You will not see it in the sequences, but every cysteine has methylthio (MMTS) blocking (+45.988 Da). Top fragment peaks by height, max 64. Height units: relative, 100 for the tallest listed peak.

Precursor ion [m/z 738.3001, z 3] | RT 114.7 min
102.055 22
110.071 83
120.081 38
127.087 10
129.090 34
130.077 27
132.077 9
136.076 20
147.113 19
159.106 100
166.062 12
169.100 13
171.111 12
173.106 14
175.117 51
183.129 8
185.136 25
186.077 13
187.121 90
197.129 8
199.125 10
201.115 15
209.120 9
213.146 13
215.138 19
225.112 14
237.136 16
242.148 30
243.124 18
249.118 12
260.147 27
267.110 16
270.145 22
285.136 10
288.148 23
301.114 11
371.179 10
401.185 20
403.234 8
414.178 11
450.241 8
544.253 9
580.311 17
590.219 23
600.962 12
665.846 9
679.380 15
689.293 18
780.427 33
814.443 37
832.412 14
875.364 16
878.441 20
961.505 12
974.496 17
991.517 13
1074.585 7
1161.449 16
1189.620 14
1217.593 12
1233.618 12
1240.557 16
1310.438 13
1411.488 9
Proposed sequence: SVTINADTTCGNDWVCEHR (probable, 90%)
Calculated monoisotopic mass: 2211.8806 Da
Matched intensity: 23%
Bonds covered: 7 of 18
Neutral mass: 2211.878 Da
Residues the ladder does not order: S1-T8, G11-D13, C16-H18
Identified fragments: 102.055 [imm E] | 110.071 [imm H] | 169.100 [b(2)-H2O] | 175.117 [y(1)] | 270.145 [b(3)-H2O] | 301.114 [internal NAD] | 590.219 [y(4)] | 689.293 [y(5)] | 875.364 [y(6)] | 1161.449 [y(9)] | 1310.438 [y(10)] | 1411.488 [y(11)]

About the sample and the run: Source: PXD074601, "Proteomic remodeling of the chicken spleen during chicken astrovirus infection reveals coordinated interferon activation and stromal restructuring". Sample from Gallus gallus. The sample: strain: specific-pathogen-free White Leghorn; material: spleen; time: 4 days post-infection. Digested with trypsin. Instrument of acquisition: Q Exactive.